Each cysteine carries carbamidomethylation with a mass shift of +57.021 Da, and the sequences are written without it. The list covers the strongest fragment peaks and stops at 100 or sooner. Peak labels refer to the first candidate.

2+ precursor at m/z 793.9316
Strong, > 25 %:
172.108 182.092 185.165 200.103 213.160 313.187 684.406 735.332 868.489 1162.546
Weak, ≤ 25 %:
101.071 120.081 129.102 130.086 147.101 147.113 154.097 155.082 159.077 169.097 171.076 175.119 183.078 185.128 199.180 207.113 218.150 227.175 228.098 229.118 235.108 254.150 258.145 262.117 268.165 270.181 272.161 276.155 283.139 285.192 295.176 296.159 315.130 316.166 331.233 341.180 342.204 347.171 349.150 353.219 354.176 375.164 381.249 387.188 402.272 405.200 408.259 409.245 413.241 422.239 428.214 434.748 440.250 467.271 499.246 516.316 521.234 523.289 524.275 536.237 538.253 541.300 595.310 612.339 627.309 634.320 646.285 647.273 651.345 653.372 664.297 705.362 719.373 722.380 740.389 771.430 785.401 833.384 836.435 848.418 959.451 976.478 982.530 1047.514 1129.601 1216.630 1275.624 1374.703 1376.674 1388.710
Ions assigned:
- 147.11: y1 +K
- 218.15: y2 +A
- 331.23: y3 +L
- 402.27: y4 +A
- 516.32: y5 +N
- 684.41: y7 +PA
- 771.43: y8 +S
- 868.49: y9 +P
- 434.75: y9^2+
- 982.53: y10 +N
- 1129.60: y11 +F
- 1216.63: y12 +S
- 1374.70: y14 +GT
- 213.16: b2 +VL
- 270.18: b3 +G
- 719.37: b7
- 129.10: y1-H2O
- 130.09: y1-NH3
- 353.22: b4-H2O
- 440.25: b5-H2O
- 185.17: a2
- 254.15: internal LGT-H2O
- 272.16: internal LGT
- 283.14: internal PAN
- 349.15: internal SFN
- 354.18: internal PANA
- 120.08: imm F
Shortlist:
* VLGTSFNPSPANALAK (prob. 99%)
Mods: none; Molecular formula: C71H115N19O22; Calculated mass: 1585.8464 Da; Error: +1.4 ppm; Bond coverage: 13 of 15; Source protein: Flagellar associated protein (CHLRE_12g536600v5, A0A2K3D574); Species: Chlamydomonas reinhardtii; Precursor neutral mass: 1585.849 Da; Stretches of unproven order: V1-L2, P10-A11
Probable second peptide in the scan: QAILDAQLAQMEEK [z=2] - b2 200.10, y2 276.16, b3 313.19, y3 405.20, y4 536.24, b5 541.30, b6 612.34, y5 664.30, y6 735.33, b7 740.39, y7 848.42, y8 976.48, y9 1047.51, y10 1162.55, y11 1275.62, y12 1388.71

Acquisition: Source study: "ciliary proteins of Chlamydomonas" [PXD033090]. The sample was taken from Chlamydomonas reinhardtii. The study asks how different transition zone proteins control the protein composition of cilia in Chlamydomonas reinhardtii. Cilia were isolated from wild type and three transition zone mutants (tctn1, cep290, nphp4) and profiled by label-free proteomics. Sample details: strain: 21gr (CC-1690, mt+); genotype: wild type; material: cilia. Proteolysis was carried out with trypsin. Setup: Q Exactive HF, HCD.